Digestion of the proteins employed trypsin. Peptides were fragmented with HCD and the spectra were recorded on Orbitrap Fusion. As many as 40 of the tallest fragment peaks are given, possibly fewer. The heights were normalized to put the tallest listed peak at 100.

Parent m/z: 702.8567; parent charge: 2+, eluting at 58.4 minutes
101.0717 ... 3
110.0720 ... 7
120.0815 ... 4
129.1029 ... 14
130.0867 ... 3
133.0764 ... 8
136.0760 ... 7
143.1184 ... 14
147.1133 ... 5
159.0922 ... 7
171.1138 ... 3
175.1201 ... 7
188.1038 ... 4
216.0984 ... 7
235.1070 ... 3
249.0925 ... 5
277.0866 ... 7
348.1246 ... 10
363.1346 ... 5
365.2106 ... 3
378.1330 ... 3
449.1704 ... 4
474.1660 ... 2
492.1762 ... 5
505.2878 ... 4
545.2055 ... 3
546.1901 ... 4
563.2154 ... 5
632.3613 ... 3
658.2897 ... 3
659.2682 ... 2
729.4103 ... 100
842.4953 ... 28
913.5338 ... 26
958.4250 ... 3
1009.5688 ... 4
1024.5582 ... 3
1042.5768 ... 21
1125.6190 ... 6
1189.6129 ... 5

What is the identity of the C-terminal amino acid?
That is arginine (R).

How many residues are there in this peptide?
It has 12 residues.

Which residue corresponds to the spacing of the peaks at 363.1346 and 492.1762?
Gap of 129.0416 observed, consistent with residue mass 129.0426 for glutamate (E).

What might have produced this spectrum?
NTM[+15.9949]EALPAC[+57.0215]LLR
Match probability: 0.99

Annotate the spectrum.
[(175.1201, "y1"), (188.1038, "a2"), (216.0984, "b2"), (249.0925, "int(TM[+15.9949])"), (277.0866, "int(M[+15.9949]E)"), (348.1246, "int(M[+15.9949]EA)"), (363.1346, "b3"), (365.2106, "y6^2+"), (378.1330, "int(TM[+15.9949]E)"), (449.1704, "int(TM[+15.9949]EA)"), (474.1660, "b4-H2O"), (492.1762, "b4"), (545.2055, "b5-H2O"), (546.1901, "b5-NH3"), (563.2154, "b5"), (632.3613, "y5"), (658.2897, "b6-H2O"), (659.2682, "b6-NH3"), (729.4103, "y6"), (842.4953, "y7"), (913.5338, "y8"), (1024.5582, "y9-H2O"), (1042.5768, "y9"), (1125.6190, "y10-CH4SO"), (1189.6129, "y10")]

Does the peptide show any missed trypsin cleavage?
Missed cleavages: none.